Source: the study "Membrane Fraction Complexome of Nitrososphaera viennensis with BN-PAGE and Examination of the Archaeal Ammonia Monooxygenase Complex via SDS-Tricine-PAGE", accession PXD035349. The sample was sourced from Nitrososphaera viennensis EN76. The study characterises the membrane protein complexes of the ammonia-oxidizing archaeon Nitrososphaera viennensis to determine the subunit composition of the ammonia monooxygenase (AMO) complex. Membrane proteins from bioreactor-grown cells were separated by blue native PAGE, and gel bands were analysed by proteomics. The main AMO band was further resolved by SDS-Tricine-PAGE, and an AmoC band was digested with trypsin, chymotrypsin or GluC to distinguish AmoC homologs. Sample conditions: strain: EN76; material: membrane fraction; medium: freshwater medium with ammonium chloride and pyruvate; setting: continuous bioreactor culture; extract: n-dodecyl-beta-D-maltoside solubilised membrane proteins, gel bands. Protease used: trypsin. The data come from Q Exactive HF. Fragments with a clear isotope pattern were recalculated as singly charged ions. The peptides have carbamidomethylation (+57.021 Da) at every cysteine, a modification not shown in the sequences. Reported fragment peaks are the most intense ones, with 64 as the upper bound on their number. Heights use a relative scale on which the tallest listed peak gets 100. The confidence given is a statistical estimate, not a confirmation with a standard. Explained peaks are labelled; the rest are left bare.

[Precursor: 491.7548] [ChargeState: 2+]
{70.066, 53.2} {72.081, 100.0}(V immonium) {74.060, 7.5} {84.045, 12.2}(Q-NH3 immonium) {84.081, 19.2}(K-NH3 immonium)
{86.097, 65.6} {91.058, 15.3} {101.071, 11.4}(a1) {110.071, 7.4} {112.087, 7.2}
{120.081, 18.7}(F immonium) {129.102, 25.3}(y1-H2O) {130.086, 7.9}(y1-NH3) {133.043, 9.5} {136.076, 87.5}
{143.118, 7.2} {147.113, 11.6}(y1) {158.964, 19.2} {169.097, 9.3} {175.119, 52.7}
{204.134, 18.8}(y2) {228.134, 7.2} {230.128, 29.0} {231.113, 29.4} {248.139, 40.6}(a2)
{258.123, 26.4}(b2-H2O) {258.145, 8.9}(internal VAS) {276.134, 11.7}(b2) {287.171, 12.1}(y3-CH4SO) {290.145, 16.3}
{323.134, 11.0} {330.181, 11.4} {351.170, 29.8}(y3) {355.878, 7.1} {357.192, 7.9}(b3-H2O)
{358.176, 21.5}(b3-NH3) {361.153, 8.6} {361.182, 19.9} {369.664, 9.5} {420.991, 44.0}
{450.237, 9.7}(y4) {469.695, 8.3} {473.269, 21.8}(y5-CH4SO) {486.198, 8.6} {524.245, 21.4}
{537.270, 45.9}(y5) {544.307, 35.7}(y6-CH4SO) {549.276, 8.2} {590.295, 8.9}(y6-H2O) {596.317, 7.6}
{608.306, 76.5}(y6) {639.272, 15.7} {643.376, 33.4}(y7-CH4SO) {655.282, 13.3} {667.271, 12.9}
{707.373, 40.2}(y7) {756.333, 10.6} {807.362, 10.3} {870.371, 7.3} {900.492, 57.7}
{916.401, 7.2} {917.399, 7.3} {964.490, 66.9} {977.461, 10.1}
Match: QFVASVM(ox)GK (confidence 0.99)
PTMs: oxidation on M7
Formula: C43H71N11O13S
Calculated mass: 981.4954 Da
Error: -0.3 ppm
Bonds covered: 7 of 8
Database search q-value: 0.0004
Source protein: Chaperone protein DnaK (dnaK, A0A060HMF2)
Organism: Nitrososphaera viennensis
Observed mass: 981.495 Da